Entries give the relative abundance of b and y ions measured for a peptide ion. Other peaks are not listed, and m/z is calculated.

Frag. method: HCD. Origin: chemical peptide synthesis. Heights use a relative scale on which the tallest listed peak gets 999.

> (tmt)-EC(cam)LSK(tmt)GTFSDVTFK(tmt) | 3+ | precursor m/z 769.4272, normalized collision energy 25
624.392: 200 y3
691.381: 200 b8++
723.460: 400 y4
792.411: 999 b10++
841.945: 400 b11++

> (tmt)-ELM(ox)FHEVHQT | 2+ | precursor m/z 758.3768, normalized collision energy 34
248.124: 264 y2
359.213: 250 b1
385.183: 999 y3
452.233: 264 b5++
472.297: 222 b2
484.251: 166 y4
516.755: 916 b6++
566.289: 513 b7++
613.294: 83 y5
619.332: 153 b3
634.818: 500 b8++
698.848: 250 b9++
766.401: 194 b4
903.460: 194 b5
1032.502: 389 b6
1131.571: 291 b7

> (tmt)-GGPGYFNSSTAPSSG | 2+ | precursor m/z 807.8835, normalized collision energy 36
163.071: 60 y2
250.103: 150 y3
287.192: 80 b1
344.213: 100 b2
347.156: 999 y4
418.193: 120 y5
498.287: 210 b4
661.351: 939 b5
922.462: 370 b7
1009.494: 130 b8
1096.526: 230 b9
1197.574: 330 b10
1268.611: 190 b11

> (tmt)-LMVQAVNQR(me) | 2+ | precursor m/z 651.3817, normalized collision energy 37
189.135: 879 y1
317.193: 80 y2
343.254: 999 b1
431.236: 110 y3
474.295: 839 b2
530.305: 110 y4
573.363: 470 b3
701.422: 539 b4
729.400: 250 y6
772.459: 619 b5
828.469: 290 y7
871.527: 270 b6
959.509: 440 y8
985.570: 110 b7
1113.629: 60 b8

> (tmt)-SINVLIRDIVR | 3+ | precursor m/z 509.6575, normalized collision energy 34
175.119: 999 y1
274.187: 50 y2
317.202: 50 b1
329.703: 20 y5++
386.245: 30 y6++
387.271: 270 y3
430.286: 90 b2
442.787: 30 y7++
492.322: 30 y8++
502.298: 110 y4
513.337: 90 b7++
544.329: 290 b3
549.343: 20 y9++
570.851: 629 b8++
605.885: 40 y10++
627.393: 290 b9++
643.398: 230 b4
676.927: 430 b10++
756.482: 80 b5
869.566: 10 b6